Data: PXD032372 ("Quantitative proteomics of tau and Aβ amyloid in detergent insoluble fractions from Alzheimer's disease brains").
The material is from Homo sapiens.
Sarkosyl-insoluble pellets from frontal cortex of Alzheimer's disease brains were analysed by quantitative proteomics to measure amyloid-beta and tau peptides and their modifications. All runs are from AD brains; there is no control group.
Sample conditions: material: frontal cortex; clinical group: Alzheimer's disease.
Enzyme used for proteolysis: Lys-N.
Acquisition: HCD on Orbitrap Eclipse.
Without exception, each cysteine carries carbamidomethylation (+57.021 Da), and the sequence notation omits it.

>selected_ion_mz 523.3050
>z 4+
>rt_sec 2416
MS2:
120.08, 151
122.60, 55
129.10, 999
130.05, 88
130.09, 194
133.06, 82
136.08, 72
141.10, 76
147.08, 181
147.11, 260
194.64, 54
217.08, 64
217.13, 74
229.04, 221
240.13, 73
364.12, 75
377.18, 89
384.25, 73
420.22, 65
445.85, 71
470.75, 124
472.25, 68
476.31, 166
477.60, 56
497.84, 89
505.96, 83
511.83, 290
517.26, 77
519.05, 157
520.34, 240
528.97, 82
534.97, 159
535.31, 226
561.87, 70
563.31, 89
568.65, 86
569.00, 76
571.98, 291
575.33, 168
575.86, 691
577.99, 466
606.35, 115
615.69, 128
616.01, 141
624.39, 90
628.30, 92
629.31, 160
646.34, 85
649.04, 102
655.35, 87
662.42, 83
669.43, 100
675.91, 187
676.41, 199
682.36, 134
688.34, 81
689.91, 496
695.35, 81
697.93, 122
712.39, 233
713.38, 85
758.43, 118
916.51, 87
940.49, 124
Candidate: KRIRVGLQAQPMHSELVK, 0.99
Elemental formula: C91H160N30O24S | Mass error: -1.6 ppm | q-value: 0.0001 | Protein match: Ankyrin-2 (ANK2, Q01484) | Species: Homo sapiens | Measured neutral mass: 2089.191 Da
Matched peaks: y1 147.11, y5 575.33, y6 712.39, y8 940.49, y8^2+ 470.75, b8^2+ 476.31, b9^2+ 511.83, b10^2+ 575.86, b10^3+ 384.25, b11^2+ 624.39, b12^2+ 689.91, b13^2+ 758.43, b13^3+ 505.96, b14^3+ 534.97, b15^3+ 577.99, b16^3+ 615.69, y1-18 129.10, y1-17 130.09, y12-17^2+ 682.36, p-17^4+ 519.05, int(SE) 217.08, b14^3+ 13C 535.31